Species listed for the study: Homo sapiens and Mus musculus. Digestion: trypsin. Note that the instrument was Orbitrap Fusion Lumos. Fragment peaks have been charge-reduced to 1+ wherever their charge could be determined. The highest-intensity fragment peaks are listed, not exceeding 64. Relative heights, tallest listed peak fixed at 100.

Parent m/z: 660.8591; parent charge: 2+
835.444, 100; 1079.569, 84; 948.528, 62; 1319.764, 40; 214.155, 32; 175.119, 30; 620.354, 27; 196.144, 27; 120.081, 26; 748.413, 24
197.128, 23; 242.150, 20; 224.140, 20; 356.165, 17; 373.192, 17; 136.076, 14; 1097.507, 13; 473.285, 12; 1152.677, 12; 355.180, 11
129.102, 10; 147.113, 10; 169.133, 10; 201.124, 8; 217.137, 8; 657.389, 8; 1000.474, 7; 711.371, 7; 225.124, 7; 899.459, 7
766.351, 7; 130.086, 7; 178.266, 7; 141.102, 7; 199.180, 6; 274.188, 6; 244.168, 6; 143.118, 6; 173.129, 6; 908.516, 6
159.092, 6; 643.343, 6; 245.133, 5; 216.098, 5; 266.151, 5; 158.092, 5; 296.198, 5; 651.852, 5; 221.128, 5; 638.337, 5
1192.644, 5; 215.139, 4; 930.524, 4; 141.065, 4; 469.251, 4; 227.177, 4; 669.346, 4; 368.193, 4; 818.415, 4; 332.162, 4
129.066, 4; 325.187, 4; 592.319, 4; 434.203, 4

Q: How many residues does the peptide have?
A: Number of residues: 11.

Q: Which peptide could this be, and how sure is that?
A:
* QLMLSQFAQVR (0.99)

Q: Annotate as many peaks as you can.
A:
mz,ion
175.119,y1
274.188,y2
473.285,y4
620.354,y5
748.413,y6
835.444,y7
948.528,y8
1079.569,y9
1192.644,y10
242.150,b2
373.192,b3
158.092,y1-NH3
818.415,y7-NH3
930.524,y8-H2O
224.140,b2-H2O
225.124,b2-NH3
355.180,b3-H2O
356.165,b3-NH3
469.251,b4-NH3
214.155,a2
651.852,p-H2O(2+)
173.129,internal-LS-CO
201.124,internal-LS
216.098,internal-SQ
217.137,internal-LM-CO
245.133,internal-LM
332.162,internal-MLS
434.203,internal-SQFA
120.081,imm(F)

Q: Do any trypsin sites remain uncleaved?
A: Zero missed sites.

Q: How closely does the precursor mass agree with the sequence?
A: The theoretical m/z is 660.8583, which gives an error of +1.3 ppm.

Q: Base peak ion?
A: The identity of the m/z 835.444 peak is y7: the last 7 residues (SQFAQVR), charge 1+.

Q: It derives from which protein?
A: Ubiquitin-associated domain-containing protein 2 (Ubac2, Q8R1K1, Mus musculus), residues 253 to 263.